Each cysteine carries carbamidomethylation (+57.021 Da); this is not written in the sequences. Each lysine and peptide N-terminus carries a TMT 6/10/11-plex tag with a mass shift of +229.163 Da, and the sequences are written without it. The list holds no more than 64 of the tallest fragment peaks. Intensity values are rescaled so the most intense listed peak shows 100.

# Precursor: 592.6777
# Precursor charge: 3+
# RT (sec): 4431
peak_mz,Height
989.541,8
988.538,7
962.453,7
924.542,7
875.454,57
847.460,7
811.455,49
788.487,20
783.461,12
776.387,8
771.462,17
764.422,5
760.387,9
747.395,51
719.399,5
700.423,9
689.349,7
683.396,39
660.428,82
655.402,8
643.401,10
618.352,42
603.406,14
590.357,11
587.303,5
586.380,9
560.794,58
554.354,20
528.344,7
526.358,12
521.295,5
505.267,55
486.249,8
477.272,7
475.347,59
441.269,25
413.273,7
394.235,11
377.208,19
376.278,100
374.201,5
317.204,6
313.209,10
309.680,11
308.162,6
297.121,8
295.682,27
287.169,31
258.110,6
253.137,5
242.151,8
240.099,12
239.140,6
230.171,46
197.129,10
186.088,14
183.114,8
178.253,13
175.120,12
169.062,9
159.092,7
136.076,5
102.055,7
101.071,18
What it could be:
- M(ox)QIEQLQGQVK (confidence 99%)
Mods: oxidation on M1
Chemical formula: C71[13C]8H136N18[15N]2O23S
Calculated mass: 1775.0017 Da
Backbone bonds with an ion: 10 of 10
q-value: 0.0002
Source protein: DUF4349 domain-containing protein (Dhaf_2837, B8FXE2)
Protein's organism: Desulfitobacterium hafniense
Fragment matches:
101.071	imm Q
102.055	imm E
186.088	internal-QG
230.171	cleaved tag
240.099	internal-EQ-H2O
242.151	internal-QI
258.110	internal-EQ
376.278	y1+
377.208	b1+
441.269	b2-CH4SO+
475.347	y2+
477.272	a2+
505.267	b2+
554.354	b3-CH4SO+
586.380	y3-NH3+
590.357	a3+
603.406	y3+
618.352	b3+
643.401	y4-NH3+
660.428	y4+
683.396	b4-CH4SO+
719.399	a4+
747.395	b4+
771.462	y5-NH3+
788.487	y5+
811.455	b5-CH4SO+
847.460	a5+
875.454	b5+
924.542	b6-CH4SO+
988.538	b6+
989.541	b6+ isotope

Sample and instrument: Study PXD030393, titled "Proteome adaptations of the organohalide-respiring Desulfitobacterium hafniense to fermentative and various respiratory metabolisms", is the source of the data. Material from Desulfitobacterium hafniense DCB-2 was analysed. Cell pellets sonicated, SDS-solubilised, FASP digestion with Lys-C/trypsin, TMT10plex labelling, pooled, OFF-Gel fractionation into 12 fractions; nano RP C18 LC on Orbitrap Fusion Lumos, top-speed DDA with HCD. Sample details: strain: DCB-2; material: cells; extract: OFF-Gel peptide fraction; fraction: 07. Digestion enzyme: trypsin. Fragment spectra were generated by HCD and measured on Orbitrap Fusion Lumos.